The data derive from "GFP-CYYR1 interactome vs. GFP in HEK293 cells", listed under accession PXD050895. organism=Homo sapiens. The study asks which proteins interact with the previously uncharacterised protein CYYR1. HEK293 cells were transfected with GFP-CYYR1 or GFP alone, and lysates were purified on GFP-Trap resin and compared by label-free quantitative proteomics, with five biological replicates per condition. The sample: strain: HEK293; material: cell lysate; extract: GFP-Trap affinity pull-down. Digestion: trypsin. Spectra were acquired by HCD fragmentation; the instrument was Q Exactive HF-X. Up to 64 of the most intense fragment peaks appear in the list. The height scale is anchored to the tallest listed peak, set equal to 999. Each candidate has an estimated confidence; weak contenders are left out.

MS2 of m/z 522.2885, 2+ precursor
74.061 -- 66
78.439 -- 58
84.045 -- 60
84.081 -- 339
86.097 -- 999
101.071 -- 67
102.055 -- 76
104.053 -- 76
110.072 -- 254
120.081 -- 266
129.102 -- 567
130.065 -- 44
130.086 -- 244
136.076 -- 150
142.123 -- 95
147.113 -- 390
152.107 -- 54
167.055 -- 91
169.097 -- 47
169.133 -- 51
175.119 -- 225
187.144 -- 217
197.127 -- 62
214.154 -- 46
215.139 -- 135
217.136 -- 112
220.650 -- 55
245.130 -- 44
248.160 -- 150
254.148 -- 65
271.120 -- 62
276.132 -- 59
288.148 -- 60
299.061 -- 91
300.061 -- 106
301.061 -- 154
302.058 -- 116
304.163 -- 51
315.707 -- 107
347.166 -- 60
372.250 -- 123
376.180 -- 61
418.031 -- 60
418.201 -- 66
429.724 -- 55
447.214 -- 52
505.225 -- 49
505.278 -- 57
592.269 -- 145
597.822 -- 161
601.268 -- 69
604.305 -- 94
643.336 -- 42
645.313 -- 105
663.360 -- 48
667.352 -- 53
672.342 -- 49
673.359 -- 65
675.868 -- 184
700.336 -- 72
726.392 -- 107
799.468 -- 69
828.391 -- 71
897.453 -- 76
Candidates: {"MRIPVAGGDK": "99%"}
Modifications: none
Chemical formula: C44H78N14O13S
Monoisotopic mass: 1042.5593 Da
Matched intensity: 38%
Bonds covered: 5 of 9
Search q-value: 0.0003
Protein: Cyclin-T1 (CCNT1, O60563)
Residues: 462-471
Precursor neutral mass: 1042.562 Da
Order not fixed by the main ion series: M1-R2, P4-V5, G7-D9
Fragment annotation: imm L/I (86.10); y1-H2O (129.10); y1 (147.11); imm K-NH3 (84.08); y1-NH3 (130.09); b9 (897.45); imm M (104.05); b2-NH3 (271.12); y4 (376.18); b2 (288.15); y5 (447.21); y7 (643.34)